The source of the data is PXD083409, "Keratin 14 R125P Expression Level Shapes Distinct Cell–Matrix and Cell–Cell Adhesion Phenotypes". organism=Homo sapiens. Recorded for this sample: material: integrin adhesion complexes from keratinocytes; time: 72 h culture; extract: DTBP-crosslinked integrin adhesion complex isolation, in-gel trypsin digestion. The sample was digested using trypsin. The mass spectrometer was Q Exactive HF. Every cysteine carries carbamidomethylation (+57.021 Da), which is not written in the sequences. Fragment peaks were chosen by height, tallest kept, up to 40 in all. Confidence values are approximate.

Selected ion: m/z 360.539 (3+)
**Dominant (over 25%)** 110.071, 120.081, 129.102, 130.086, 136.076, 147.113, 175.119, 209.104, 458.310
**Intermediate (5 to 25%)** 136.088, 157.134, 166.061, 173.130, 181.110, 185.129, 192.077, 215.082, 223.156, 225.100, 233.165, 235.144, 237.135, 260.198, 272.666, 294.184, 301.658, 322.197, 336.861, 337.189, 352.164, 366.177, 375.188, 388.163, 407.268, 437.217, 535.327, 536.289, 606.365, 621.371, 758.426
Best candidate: AHIDVHFLK - 0.99
Chemical formula: C51H78N14O12 | Theoretical neutral mass: 1078.5924 Da | Explained intensity: 58% | Bonds covered: 8 of 8 | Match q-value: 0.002 | Source protein: Integrin alpha-6 (ITGA6, P23229) | Residues: 654-662 | Precursor neutral mass: 1078.595 Da | Cleavage: one end was not made by the enzyme
Labelled peaks: 120.081 immonium F, 110.071 immonium H, 147.113 y1, 129.102 y1-18, 209.104 b2, 130.086 y1-17, 272.666 y4(2+), 181.110 a2, 336.861 y8(3+), 260.198 y2, 437.217 b4, 322.197 y5(2+), 407.268 y3, 536.289 b5, 758.426 y6, 366.177 internal-HID, 237.135 internal-VH, 352.164 internal-DVH